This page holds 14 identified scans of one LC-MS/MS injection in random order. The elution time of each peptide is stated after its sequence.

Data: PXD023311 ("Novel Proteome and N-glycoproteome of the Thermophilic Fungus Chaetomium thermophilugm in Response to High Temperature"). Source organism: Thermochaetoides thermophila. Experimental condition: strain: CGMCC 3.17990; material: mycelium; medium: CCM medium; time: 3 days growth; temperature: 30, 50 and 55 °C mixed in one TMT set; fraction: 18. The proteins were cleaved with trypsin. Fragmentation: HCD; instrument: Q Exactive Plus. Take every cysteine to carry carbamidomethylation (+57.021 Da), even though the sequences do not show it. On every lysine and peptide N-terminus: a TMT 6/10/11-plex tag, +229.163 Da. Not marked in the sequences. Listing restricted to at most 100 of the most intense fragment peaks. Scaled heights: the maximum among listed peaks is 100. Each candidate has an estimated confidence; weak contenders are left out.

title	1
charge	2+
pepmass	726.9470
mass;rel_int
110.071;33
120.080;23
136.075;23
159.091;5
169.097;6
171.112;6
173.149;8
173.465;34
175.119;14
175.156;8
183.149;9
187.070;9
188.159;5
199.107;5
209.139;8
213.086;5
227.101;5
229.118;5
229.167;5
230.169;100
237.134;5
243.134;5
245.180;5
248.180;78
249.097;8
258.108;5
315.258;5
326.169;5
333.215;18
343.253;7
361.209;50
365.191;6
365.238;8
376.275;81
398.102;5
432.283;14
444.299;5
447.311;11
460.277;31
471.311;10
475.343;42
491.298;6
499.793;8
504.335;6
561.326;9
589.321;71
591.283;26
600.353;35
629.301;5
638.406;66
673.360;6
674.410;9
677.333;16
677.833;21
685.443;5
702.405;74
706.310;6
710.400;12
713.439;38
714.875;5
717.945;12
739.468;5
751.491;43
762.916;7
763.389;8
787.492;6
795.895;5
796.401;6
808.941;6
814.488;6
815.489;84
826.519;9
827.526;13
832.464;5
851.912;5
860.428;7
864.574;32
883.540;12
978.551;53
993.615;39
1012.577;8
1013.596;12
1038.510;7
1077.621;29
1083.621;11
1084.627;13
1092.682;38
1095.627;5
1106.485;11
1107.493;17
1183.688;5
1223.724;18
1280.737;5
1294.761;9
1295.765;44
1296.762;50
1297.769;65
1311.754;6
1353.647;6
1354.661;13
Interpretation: MVELLYVK 99%
Labelled peaks: 376.275 is y1+, 475.343 is y2+, 638.406 is y3+, 751.491 is y4+, 864.574 is y5+, 993.615 is y6+, 1092.682 is y7+, 361.209 is b1+, 460.277 is b2+, 589.321 is b3+, 702.405 is b4+, 815.489 is b5+, 978.551 is b6+, 1077.621 is b7+, 333.215 is a1+, 432.283 is a2+, 561.326 is a3+, 674.410 is a4+, 787.492 is a5+, 717.945 is p-H2O++, 229.118 is internal VE, 243.134 is internal EL, 136.075 is Imm-Y, 230.169 is whole tag
tR = 31.8 min

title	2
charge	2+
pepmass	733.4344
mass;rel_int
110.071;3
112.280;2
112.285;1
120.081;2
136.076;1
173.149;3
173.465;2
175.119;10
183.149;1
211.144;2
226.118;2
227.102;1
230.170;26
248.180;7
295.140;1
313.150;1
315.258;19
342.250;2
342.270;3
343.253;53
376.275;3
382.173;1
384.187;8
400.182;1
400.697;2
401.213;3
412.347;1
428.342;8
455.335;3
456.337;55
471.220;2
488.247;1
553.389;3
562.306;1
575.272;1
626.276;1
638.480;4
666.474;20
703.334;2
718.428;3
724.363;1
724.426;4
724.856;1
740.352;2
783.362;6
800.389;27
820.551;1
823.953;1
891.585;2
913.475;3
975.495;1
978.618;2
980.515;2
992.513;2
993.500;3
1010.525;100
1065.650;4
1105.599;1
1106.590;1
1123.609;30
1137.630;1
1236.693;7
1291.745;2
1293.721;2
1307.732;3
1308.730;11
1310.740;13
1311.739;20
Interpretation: IIPIPGASSPER 99%
Labelled peaks: 175.119 is y1+, 401.213 is y3+, 488.247 is y4+, 575.272 is y5+, 703.334 is y7+, 800.389 is y8+, 400.697 is y8++, 913.475 is y9+, 1010.525 is y10+, 1123.609 is y11+, 562.306 is y11++, 343.253 is b1+, 456.337 is b2+, 553.389 is b3+, 666.474 is b4+, 820.551 is b6+, 891.585 is b7+, 978.618 is b8+, 1065.650 is b9+, 1291.745 is b11+, 384.187 is y3-NH3+, 471.220 is y4-NH3+, 783.362 is y8-NH3+, 992.513 is y10-H2O+, 993.500 is y10-NH3+, 1105.599 is y11-H2O+, 1106.590 is y11-NH3+, 315.258 is a1+, 428.342 is a2+, 638.480 is a4+, 724.426 is p-H2O++, 183.149 is internal IP-CO, 211.144 is internal IP, 226.118 is internal PGA, 227.102 is internal PE, 313.150 is internal PGAS, 400.182 is internal PGASS, 230.170 is whole tag
tR = 23.9 min

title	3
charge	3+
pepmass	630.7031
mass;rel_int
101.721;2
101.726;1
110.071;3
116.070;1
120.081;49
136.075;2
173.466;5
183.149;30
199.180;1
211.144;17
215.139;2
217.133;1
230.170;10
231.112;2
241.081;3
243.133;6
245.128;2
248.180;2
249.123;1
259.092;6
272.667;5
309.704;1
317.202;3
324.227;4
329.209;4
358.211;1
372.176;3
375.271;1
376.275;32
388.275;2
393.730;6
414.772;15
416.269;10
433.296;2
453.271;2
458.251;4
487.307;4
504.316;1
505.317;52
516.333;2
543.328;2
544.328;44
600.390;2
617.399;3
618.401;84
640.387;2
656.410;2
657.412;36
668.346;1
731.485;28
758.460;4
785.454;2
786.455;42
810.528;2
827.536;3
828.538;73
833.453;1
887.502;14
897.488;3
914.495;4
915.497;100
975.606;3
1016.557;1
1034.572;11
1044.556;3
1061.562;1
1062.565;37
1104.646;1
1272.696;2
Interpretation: SVQLEEFPILEK 99%
Labelled peaks: 376.275 is y1+, 505.317 is y2+, 618.401 is y3+, 309.704 is y3++, 731.485 is y4+, 828.538 is y5+, 414.772 is y5++, 975.606 is y6+, 1104.646 is y7+, 317.202 is b1+, 416.269 is b2+, 544.328 is b3+, 657.412 is b4+, 786.455 is b5+, 915.497 is b6+, 1062.565 is b7+, 1272.696 is b9+, 487.307 is y2-H2O+, 600.390 is y3-H2O+, 810.528 is y5-H2O+, 640.387 is b4-NH3+, 897.488 is b6-H2O+, 1044.556 is b7-H2O+, 388.275 is a2+, 516.333 is a3+, 758.460 is a5+, 887.502 is a6+, 1034.572 is a7+, 183.149 is internal PI-CO, 211.144 is internal PI, 215.139 is internal LE-CO, 217.133 is internal FP-CO, 241.081 is internal EE-H2O, 243.133 is internal LE, 245.128 is internal FP, 259.092 is internal EE, 324.227 is internal PIL, 358.211 is internal FPI, 372.176 is internal LEE, 453.271 is internal PILE, 120.081 is Imm-F, 230.170 is whole tag
tR = 32.0 min

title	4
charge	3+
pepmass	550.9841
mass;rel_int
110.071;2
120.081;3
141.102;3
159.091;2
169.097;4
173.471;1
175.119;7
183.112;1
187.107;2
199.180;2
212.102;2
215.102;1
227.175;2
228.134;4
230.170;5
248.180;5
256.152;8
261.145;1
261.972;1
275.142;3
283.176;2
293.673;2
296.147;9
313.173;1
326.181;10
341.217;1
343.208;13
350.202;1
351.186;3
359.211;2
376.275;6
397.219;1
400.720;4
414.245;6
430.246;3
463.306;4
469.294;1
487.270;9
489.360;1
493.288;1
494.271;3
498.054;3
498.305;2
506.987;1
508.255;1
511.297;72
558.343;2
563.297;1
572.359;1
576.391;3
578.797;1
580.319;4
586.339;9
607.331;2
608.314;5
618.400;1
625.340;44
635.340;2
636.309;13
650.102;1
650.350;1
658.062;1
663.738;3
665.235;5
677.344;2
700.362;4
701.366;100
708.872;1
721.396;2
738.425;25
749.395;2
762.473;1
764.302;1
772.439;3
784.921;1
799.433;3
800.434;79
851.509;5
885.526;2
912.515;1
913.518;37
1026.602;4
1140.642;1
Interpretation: EAGVDVLLNPAPAR 99%
Labelled peaks: 175.119 is y1+, 343.208 is y3+, 414.245 is y4+, 511.297 is y5+, 256.152 is y5++, 625.340 is y6+, 313.173 is y6++, 738.425 is y7+, 851.509 is y8+, 359.211 is b1+, 430.246 is b2+, 487.270 is b3+, 586.339 is b4+, 701.366 is b5+, 800.434 is b6+, 913.518 is b7+, 1026.602 is b8+, 1140.642 is b9+, 326.181 is y3-NH3+, 397.219 is y4-NH3+, 494.271 is y5-NH3+, 608.314 is y6-NH3+, 721.396 is y7-NH3+, 558.343 is a4+, 772.439 is a6+, 885.526 is a7+, 141.102 is internal PA-CO, 169.097 is internal PA, 187.107 is internal VD-CO, 199.180 is internal LL-CO, 212.102 is internal NP, 215.102 is internal VD, 227.175 is internal LL, 228.134 is internal LN, 341.217 is internal LLN, 230.170 is whole tag
tR = 23.5 min

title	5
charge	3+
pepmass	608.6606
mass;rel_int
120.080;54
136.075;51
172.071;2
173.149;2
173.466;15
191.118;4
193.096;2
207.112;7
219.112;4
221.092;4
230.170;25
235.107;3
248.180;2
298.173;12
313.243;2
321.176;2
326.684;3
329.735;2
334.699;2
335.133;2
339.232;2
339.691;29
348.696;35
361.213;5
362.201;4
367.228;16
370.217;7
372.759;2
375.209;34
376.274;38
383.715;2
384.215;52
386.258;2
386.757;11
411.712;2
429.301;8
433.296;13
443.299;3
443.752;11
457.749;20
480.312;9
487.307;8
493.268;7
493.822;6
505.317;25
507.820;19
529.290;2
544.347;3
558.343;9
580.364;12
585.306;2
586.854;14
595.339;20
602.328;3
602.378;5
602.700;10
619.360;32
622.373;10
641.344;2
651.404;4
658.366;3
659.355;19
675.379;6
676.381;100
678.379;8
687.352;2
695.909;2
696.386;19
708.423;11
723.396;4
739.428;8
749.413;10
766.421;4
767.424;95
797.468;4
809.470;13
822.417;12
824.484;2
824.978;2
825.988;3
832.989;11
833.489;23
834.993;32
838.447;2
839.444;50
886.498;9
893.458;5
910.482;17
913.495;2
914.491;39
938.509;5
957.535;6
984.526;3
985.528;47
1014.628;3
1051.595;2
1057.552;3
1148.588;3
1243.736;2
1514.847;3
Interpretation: HIDTAFAYGNEK 99%
Labelled peaks: 376.274 is y1+, 505.317 is y2+, 619.360 is y3+, 676.381 is y4+, 839.444 is y5+, 910.482 is y6+, 1057.552 is y7+, 367.228 is b1+, 480.312 is b2+, 595.339 is b3+, 298.173 is b3++, 696.386 is b4+, 348.696 is b4++, 767.424 is b5+, 384.215 is b5++, 914.491 is b6+, 457.749 is b6++, 985.528 is b7+, 493.268 is b7++, 1148.588 is b8+, 487.307 is y2-H2O+, 602.328 is y3-NH3+, 658.366 is y4-H2O+, 659.355 is y4-NH3+, 822.417 is y5-NH3+, 411.712 is y5-NH3++, 893.458 is y6-NH3+, 678.379 is b4-H2O+, 339.691 is b4-H2O++, 749.413 is b5-H2O+, 375.209 is b5-H2O++, 339.232 is a1+, 739.428 is a5+, 886.498 is a6+, 957.535 is a7+, 172.071 is internal GN, 191.118 is internal AF-CO, 193.096 is internal YG-CO, 207.112 is internal AY-CO, 219.112 is internal AF, 221.092 is internal YG, 235.107 is internal AY, 335.133 is internal YGN, 120.080 is Imm-F, 136.075 is Imm-Y, 230.170 is whole tag
Likely also present: KANLETGAFGK [z=3] - 433.296 is y2+, 580.364 is y3+, 651.404 is y4+, 708.423 is y5+, 809.470 is y6+, 938.509 is y7+, 1014.628 is b5+, 1051.595 is y8+, 1243.736 is b8+
tR = 17.9 min

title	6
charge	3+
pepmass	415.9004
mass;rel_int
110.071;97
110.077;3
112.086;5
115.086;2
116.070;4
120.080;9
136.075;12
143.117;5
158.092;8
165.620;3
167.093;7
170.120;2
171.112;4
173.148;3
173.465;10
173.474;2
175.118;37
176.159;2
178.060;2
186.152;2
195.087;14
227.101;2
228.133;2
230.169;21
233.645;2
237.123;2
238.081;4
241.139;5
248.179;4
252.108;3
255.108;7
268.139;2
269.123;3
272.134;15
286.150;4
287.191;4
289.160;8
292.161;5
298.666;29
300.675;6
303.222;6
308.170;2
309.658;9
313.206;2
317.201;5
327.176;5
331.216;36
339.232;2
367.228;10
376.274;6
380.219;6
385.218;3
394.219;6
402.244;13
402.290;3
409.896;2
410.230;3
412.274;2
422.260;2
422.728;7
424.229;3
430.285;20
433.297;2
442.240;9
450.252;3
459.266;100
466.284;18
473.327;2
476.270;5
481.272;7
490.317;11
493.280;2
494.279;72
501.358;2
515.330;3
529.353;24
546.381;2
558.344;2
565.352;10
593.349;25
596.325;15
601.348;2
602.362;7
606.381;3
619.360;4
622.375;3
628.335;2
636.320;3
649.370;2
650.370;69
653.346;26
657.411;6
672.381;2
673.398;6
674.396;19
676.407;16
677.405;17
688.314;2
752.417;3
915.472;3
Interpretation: TYVGHGINR 99%
Labelled peaks: 175.118 is y1+, 289.160 is y2+, 402.244 is y3+, 459.266 is y4+, 596.325 is y5+, 298.666 is y5++, 653.346 is y6+, 327.176 is y6++, 752.417 is y7+, 915.472 is y8+, 331.216 is b1+, 494.279 is b2+, 593.349 is b3+, 650.370 is b4+, 394.219 is b5++, 422.728 is b6++, 158.092 is y1-NH3+, 272.134 is y2-NH3+, 385.218 is y3-NH3+, 442.240 is y4-NH3+, 636.320 is y6-NH3+, 476.270 is b2-H2O+, 303.222 is a1+, 466.284 is a2+, 565.352 is a3+, 622.375 is a4+, 409.896 is p-H2O+++, 143.117 is internal GI-CO, 167.093 is internal GH-CO, 171.112 is internal GI, 195.087 is internal GH, 228.133 is internal IN, 252.108 is internal GHG, 308.170 is internal HGI, 110.071 is Imm-H, 112.086 is Imm-R-NH3, 136.075 is Imm-Y, 230.169 is whole tag, 410.230 is p-H2O+++ M+1
tR = 9.3 min

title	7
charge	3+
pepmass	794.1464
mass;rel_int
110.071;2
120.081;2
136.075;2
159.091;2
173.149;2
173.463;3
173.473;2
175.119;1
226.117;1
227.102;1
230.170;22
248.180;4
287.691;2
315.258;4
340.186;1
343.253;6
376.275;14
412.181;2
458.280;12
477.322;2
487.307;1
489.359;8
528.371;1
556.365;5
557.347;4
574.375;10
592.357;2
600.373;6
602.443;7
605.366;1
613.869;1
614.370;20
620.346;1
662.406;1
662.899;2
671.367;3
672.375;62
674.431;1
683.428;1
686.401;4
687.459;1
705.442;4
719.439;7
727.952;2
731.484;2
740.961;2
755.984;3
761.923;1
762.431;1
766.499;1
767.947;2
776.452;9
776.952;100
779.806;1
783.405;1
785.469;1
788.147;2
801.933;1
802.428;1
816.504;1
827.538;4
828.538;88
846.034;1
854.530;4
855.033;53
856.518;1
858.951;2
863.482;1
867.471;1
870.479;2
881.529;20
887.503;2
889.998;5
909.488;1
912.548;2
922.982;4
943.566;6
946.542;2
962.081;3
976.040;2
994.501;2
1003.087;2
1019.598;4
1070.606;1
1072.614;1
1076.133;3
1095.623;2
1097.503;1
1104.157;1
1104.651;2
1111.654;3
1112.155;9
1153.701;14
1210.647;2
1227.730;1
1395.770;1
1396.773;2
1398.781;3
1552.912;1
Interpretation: IDVDPTKPIDPEILK 99%
Labelled peaks: 376.275 is y1+, 489.359 is y2+, 602.443 is y3+, 731.484 is y4+, 828.538 is y5+, 943.566 is y6+, 1153.701 is y8+, 755.984 is y9++, 855.033 is y11++, 912.548 is y12++, 962.081 is y13++, 1019.598 is y14++, 343.253 is b1+, 458.280 is b2+, 557.347 is b3+, 672.375 is b4+, 870.479 is b6+, 1227.730 is b7+, 614.370 is b7++, 662.899 is b8++, 719.439 is b9++, 776.952 is b10++, 889.998 is b12++, 946.542 is b13++, 1003.087 is b14++, 846.034 is y11-H2O++, 605.366 is b7-H2O++, 767.947 is b10-H2O++, 315.258 is a1+, 788.147 is p-H2O+++, 227.102 is internal PE, 340.186 is internal PEI, 556.365 is internal PTK, 683.428 is internal KPID, 766.499 is internal PTKPI, 881.529 is internal PTKPID, 230.170 is whole tag
tR = 27.1 min

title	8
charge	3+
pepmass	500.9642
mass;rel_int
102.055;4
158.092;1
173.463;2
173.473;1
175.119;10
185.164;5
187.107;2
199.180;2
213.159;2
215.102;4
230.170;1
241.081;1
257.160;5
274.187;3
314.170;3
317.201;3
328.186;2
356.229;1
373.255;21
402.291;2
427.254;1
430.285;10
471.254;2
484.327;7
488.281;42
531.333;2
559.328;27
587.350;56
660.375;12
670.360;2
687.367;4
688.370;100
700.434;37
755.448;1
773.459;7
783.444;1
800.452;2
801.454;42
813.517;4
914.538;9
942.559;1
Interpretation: SLEEILVDVVR 99%
Labelled peaks: 175.119 is y1+, 274.187 is y2+, 373.255 is y3+, 488.281 is y4+, 587.350 is y5+, 700.434 is y6+, 813.517 is y7+, 942.559 is y8+, 317.201 is b1+, 430.285 is b2+, 559.328 is b3+, 688.370 is b4+, 801.454 is b5+, 914.538 is b6+, 158.092 is y1-NH3+, 257.160 is y2-NH3+, 356.229 is y3-NH3+, 471.254 is y4-NH3+, 670.360 is b4-H2O+, 783.444 is b5-H2O+, 402.291 is a2+, 531.333 is a3+, 660.375 is a4+, 773.459 is a5+, 185.164 is internal LV-CO, 187.107 is internal VD-CO, 213.159 is internal LV, 215.102 is internal VD, 314.170 is internal VDV, 328.186 is internal LVD, 427.254 is internal LVDV, 102.055 is Imm-E, 230.170 is whole tag
tR = 35.3 min

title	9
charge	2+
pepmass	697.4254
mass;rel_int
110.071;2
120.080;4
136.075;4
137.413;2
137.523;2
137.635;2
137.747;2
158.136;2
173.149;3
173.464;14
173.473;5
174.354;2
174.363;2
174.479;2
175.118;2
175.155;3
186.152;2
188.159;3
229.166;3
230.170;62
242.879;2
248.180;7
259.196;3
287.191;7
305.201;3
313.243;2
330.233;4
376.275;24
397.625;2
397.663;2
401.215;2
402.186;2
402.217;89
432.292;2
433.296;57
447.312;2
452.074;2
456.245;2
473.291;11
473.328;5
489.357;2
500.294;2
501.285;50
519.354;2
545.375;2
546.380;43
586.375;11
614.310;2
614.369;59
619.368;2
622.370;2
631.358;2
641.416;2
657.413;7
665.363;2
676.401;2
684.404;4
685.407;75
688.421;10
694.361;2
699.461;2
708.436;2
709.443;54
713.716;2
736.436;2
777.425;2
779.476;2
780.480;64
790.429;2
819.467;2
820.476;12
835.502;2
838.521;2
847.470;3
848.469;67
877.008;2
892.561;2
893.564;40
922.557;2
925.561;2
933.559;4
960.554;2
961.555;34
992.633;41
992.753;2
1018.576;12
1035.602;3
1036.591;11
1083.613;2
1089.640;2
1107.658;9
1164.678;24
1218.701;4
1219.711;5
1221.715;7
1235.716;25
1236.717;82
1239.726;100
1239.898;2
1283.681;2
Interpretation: GDVLAYLGK 99%
Labelled peaks: 376.275 is y1+, 433.296 is y2+, 546.380 is y3+, 709.443 is y4+, 780.480 is y5+, 893.564 is y6+, 992.633 is y7+, 1107.658 is y8+, 287.191 is b1+, 402.217 is b2+, 501.285 is b3+, 614.369 is b4+, 685.407 is b5+, 848.469 is b6+, 961.555 is b7+, 1018.576 is b8+, 1089.640 is y8-H2O+, 259.196 is a1+, 473.291 is a3+, 586.375 is a4+, 657.413 is a5+, 820.476 is a6+, 933.559 is a7+, 688.421 is p-H2O++, 136.075 is Imm-Y, 230.170 is whole tag
tR = 30.0 min

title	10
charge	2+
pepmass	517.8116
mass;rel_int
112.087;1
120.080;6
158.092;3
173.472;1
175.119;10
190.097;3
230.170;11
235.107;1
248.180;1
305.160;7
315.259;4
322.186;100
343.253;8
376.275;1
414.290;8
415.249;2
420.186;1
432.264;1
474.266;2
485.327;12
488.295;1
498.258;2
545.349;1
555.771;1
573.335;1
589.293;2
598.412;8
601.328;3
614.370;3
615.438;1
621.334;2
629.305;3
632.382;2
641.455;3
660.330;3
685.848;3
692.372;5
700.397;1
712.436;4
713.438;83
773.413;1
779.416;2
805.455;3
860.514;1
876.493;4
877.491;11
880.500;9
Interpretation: LAALDFR 99%
Labelled peaks: 175.119 is y1+, 322.186 is y2+, 621.334 is y5+, 692.372 is y6+, 343.253 is b1+, 414.290 is b2+, 485.327 is b3+, 598.412 is b4+, 713.438 is b5+, 860.514 is b6+, 158.092 is y1-NH3+, 305.160 is y2-NH3+, 420.186 is y3-NH3+, 315.259 is a1+, 112.087 is Imm-R-NH3, 120.080 is Imm-F, 230.170 is whole tag
tR = 26.0 min

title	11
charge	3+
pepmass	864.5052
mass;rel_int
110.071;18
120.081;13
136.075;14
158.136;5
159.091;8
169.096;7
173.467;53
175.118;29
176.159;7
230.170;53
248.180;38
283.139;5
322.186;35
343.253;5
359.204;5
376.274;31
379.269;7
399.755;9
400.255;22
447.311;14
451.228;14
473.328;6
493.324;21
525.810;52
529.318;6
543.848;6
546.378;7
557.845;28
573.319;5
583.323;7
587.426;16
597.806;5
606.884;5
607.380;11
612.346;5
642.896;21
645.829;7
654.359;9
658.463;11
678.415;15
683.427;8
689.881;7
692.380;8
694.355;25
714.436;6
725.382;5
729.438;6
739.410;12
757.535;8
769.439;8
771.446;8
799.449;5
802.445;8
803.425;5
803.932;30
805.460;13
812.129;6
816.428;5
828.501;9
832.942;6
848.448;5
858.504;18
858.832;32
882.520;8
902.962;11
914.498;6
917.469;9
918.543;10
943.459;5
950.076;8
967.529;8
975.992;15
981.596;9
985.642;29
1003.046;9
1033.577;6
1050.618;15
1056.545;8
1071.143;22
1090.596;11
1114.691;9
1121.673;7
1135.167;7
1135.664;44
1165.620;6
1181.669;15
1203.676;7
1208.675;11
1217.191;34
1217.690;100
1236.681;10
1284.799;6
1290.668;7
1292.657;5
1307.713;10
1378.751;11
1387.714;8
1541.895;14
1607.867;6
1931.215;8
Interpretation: KAVIDEVAAADKLEEFR 99%
Labelled peaks: 175.118 is y1+, 322.186 is y2+, 451.228 is y3+, 1050.618 is y6+, 525.810 is y6++, 583.323 is y7++, 1236.681 is y8+, 1307.713 is y9+, 654.359 is y9++, 1378.751 is y10+, 689.881 is y10++, 739.410 is y11++, 803.932 is y12++, 967.529 is y15++, 1003.046 is y16++, 587.426 is b1+, 658.463 is b2+, 757.535 is b3+, 379.269 is b3++, 985.642 is b5+, 493.324 is b5++, 1114.691 is b6+, 557.845 is b6++, 607.380 is b7++, 1284.799 is b8+, 642.896 is b8++, 678.415 is b9++, 1541.895 is b11+, 771.446 is b11++, 950.076 is b12++, 1071.143 is b14++, 1135.664 is b15++, 1033.577 is y6-NH3+, 858.504 is p-H2O+++, 858.832 is p-NH3+++, 729.438 is internal KLEE, 120.081 is Imm-F, 230.170 is whole tag
tR = 27.0 min

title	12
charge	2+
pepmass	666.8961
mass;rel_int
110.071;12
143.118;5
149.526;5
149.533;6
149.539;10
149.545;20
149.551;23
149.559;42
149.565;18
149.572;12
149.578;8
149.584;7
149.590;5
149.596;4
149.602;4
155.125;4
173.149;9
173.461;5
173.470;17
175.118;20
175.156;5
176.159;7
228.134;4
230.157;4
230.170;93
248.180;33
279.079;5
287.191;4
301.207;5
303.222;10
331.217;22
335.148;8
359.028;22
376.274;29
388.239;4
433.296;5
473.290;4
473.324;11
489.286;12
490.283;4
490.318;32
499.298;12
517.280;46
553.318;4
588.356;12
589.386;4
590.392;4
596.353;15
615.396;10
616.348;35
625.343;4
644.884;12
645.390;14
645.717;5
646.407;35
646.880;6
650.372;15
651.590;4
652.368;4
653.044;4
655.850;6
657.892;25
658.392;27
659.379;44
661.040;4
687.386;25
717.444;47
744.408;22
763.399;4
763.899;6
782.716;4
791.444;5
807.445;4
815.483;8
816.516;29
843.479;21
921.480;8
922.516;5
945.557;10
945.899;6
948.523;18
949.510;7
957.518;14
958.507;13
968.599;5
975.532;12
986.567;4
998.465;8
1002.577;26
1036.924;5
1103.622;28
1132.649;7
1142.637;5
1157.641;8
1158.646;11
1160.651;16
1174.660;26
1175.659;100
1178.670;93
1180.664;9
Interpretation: TGEVAGVNK 99%
Labelled peaks: 376.274 is y1+, 490.318 is y2+, 589.386 is y3+, 646.407 is y4+, 717.444 is y5+, 816.516 is y6+, 945.557 is y7+, 1002.577 is y8+, 331.217 is b1+, 388.239 is b2+, 517.280 is b3+, 616.348 is b4+, 687.386 is b5+, 744.408 is b6+, 843.479 is b7+, 957.518 is b8+, 303.222 is a1+, 489.286 is a3+, 588.356 is a4+, 815.483 is a7+, 657.892 is p-H2O++, 228.134 is internal VAG, 230.170 is whole tag, 658.392 is p-H2O++ M+1
tR = 12.5 min

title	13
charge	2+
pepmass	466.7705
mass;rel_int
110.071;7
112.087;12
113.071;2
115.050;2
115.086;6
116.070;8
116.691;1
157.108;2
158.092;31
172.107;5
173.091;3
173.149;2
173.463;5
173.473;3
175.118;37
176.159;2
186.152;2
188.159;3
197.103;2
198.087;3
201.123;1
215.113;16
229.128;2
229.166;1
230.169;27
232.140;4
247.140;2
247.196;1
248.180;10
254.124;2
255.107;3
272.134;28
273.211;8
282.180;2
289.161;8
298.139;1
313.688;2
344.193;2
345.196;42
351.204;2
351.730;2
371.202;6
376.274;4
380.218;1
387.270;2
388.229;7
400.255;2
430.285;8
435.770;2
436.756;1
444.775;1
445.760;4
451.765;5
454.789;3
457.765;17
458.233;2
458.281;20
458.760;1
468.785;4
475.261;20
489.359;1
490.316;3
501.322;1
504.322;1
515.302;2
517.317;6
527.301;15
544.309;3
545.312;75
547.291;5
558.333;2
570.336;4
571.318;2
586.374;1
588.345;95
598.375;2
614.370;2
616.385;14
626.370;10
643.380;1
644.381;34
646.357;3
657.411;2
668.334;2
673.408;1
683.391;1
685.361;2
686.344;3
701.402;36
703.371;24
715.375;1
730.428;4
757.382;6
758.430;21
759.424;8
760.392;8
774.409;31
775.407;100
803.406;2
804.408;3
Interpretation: DLSVGGR 99%
Labelled peaks: 175.118 is y1+, 232.140 is y2+, 289.161 is y3+, 388.229 is y4+, 475.261 is y5+, 588.345 is y6+, 345.196 is b1+, 458.281 is b2+, 545.312 is b3+, 644.381 is b4+, 701.402 is b5+, 758.430 is b6+, 157.108 is y1-H2O+, 158.092 is y1-NH3+, 215.113 is y2-NH3+, 272.134 is y3-NH3+, 371.202 is y4-NH3+, 458.233 is y5-NH3+, 229.128 is y5-H2O++, 570.336 is y6-H2O+, 571.318 is y6-NH3+, 527.301 is b3-H2O+, 626.370 is b4-H2O+, 683.391 is b5-H2O+, 430.285 is a2+, 517.317 is a3+, 616.385 is a4+, 673.408 is a5+, 730.428 is a6+, 457.765 is p-H2O++, 115.050 is internal GG, 201.123 is internal LS, 112.087 is Imm-R-NH3, 230.169 is whole tag
tR = 12.2 min

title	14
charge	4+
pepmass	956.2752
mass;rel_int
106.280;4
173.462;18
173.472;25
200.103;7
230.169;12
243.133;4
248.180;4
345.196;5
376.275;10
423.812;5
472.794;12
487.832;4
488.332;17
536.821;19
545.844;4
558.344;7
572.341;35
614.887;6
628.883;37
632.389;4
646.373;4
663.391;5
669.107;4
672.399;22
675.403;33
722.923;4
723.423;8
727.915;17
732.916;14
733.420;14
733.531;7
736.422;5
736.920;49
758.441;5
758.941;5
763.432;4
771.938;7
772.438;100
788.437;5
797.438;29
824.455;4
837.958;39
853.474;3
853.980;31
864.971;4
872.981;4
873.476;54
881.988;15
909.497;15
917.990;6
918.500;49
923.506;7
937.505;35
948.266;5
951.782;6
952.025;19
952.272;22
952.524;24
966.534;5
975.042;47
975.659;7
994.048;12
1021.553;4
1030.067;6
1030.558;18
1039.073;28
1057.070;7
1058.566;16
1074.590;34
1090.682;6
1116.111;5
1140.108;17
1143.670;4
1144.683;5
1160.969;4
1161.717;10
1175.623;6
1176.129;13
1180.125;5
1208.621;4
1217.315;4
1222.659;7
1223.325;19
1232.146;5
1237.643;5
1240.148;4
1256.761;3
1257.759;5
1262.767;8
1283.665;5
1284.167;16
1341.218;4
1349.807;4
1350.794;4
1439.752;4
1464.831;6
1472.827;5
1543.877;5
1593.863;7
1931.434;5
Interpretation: DKIEQALSEAMAQLEIEDSTADELKK 99%
Labelled peaks: 376.275 is y1+, 733.531 is y2+, 423.812 is y3++, 975.659 is y4+, 488.332 is y4++, 1090.682 is y5+, 545.844 is y5++, 1161.717 is y6+, 1262.767 is y7+, 1349.807 is y8+, 675.403 is y8++, 1464.831 is y9+, 732.916 is y9++, 1593.863 is y10+, 797.438 is y10++, 853.980 is y11++, 918.500 is y12++, 975.042 is y13++, 1039.073 is y14++, 1074.590 is y15++, 1140.108 is y16++, 1175.623 is y17++, 1240.148 is y18++, 1283.665 is y19++, 1439.752 is y22++, 345.196 is b1+, 472.794 is b4++, 536.821 is b5++, 1143.670 is b6+, 572.341 is b6++, 1256.761 is b7+, 628.883 is b7++, 672.399 is b8++, 1472.827 is b9+, 736.920 is b9++, 1543.877 is b10+, 772.438 is b10++, 837.958 is b11++, 873.476 is b12++, 937.505 is b13++, 994.048 is b14++, 1058.566 is b15++, 1144.683 is y6-NH3+, 788.437 is y10-H2O++, 909.497 is y12-H2O++, 966.534 is y13-NH3++, 1030.067 is y14-H2O++, 1030.558 is y14-NH3++, 663.391 is b8-H2O++, 727.915 is b9-H2O++, 763.432 is b10-H2O++, 864.971 is b12-NH3++, 952.025 is p-NH3++++, 200.103 is internal QA, 243.133 is internal IE, 230.169 is whole tag, 733.420 is y9++ M+1, 952.272 is p-NH3++++ M+1, 952.524 is p-NH3++++ M+2, 1176.129 is y17++ M+1, 1257.759 is b7+ M+1, 1284.167 is y19++ M+1
tR = 34.5 min